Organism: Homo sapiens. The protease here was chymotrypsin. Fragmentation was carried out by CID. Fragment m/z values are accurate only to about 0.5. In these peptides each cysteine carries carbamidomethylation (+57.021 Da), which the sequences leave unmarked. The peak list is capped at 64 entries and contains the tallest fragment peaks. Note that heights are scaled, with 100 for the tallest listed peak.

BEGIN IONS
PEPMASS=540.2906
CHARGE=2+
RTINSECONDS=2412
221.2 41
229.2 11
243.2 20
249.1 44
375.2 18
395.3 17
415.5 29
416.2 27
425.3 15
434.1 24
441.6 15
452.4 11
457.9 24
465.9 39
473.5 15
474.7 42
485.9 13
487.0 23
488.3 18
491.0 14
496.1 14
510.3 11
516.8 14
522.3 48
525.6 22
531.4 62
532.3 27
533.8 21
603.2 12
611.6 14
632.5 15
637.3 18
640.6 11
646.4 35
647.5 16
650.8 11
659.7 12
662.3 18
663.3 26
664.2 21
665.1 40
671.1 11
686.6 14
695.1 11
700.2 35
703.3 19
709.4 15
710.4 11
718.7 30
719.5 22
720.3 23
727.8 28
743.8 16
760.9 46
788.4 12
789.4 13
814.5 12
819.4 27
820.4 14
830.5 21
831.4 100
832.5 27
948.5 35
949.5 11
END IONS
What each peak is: {"221.2": "a2", "249.1": "b2", "416.2": "b4-H2O", "434.1": "b4", "474.7": "b9^2+", "488.3": "y4", "531.4": "parent-H2O^2+", "646.4": "y6", "647.5": "y6 13C", "703.3": "b7-NH3", "720.3": "b7", "819.4": "b8", "820.4": "b8 13C", "831.4": "y8", "832.5": "y8 13C", "948.5": "b9", "949.5": "b9 13C"}
Peptide candidates: {"TFGQGTKVEI": "near certain, 99%"}
Chemical formula: C48H78N12O16 | Theoretical neutral mass: 1078.5659 Da | Mass error: +0.7 ppm | Matched intensity: 38% | Cleavages seen: 6 of 9 | Source protein: Immunoglobulin kappa joining 1 (IGKJ1, A0A0A0MT89) | Residues: 2-11 | Protein's organism: Homo sapiens | Specificity: one end was not made by the enzyme | Residues the ladder does not order: T1-F2, G3-Q4, G5-T6